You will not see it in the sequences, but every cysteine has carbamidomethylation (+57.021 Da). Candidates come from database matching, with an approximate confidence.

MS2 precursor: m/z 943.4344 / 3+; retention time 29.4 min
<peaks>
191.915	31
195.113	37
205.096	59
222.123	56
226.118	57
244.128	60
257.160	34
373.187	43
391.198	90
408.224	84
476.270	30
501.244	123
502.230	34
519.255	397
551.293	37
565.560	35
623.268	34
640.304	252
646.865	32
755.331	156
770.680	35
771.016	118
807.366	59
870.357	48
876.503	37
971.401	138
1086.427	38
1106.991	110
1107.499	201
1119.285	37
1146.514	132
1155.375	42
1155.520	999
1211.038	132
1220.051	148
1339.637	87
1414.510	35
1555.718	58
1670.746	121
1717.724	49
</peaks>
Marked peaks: 640.304: y6, 755.331: y7 +D, 870.357: y8 +D, 971.401: y9 +T, 1086.427: y10 +D, 1717.724: y17, 1106.991: y21++, 1155.520: y22++ +P, 391.198: b3 +FDK, 519.255: b4 +Q, 1146.514: y22-H2O++, 1211.038: y23-NH3++, 373.187: b3-H2O, 501.244: b4-H2O, 502.230: b4-NH3, 195.113: internal-PP, 226.118: internal-QP, 244.128: internal-DK, 257.160: internal-KQ, 1107.499: y21++ isotope
Candidates:
- FDKQPPNQRPGGYGSLDTDDGSSFSR, probability 90%
PTMs: none; Molecular formula: C120H178N36O44; Matched intensity: 73%; Cleavages seen: 9 of 25; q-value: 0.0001; Source protein: t-SNARE coiled-coil homology domain-containing protein (CTHT_0060980, G0SF67); Position in protein: 99-124; Organism: Chaetomium thermophilum; Observed mass: 2827.281 Da; Order not fixed by the main ion series: F1-K3, P6-R9, P10-L16, G21-R26

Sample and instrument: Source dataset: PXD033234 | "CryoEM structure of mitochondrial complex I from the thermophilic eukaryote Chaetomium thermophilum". The sample was sourced from Thermochaetoides thermophila. Experimental condition: material: purified mitochondrial complex I. The proteins had been digested by trypsin. Mass spectrometer: Orbitrap Fusion Lumos. Fragmentation method: HCD.